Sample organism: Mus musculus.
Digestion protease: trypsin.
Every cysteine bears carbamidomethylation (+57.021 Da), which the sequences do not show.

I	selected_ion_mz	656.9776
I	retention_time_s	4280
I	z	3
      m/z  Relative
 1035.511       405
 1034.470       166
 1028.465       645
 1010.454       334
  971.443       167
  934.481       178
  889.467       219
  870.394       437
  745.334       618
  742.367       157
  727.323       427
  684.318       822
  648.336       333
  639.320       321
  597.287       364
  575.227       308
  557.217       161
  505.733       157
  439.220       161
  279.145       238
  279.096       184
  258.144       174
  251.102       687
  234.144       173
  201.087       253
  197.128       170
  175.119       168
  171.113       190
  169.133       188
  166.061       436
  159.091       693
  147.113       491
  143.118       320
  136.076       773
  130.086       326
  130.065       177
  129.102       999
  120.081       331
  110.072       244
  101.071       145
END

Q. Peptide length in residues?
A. Residues: 18.

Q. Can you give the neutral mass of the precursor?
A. Take the m/z, subtract 1.00728, multiply what remains by 3, and you get 1967.911 Da.

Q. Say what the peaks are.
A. 147.113 is y1 +K | 439.220 is y3 +YE | 597.287 is y5 +GT | 684.318 is y6 +S | 870.394 is y7 +W | 971.443 is y8 +T | 1028.465 is y9 +G | 171.113 is b2 +AV | 745.334 is b7 | 129.102 is y1-H2O | 130.086 is y1-NH3 | 258.144 is y2-H2O | 1010.454 is y9-H2O | 505.733 is y9-H2O^2 | 727.323 is b7-H2O | 143.118 is a2 | 169.133 is int. PV-CO | 197.128 is int. PV | 136.076 is Y immonium | 159.091 is W immonium

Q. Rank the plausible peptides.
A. AVKEDDSPVGTWSGTYEK - 99%

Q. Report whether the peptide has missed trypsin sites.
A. After K3; 1 in total.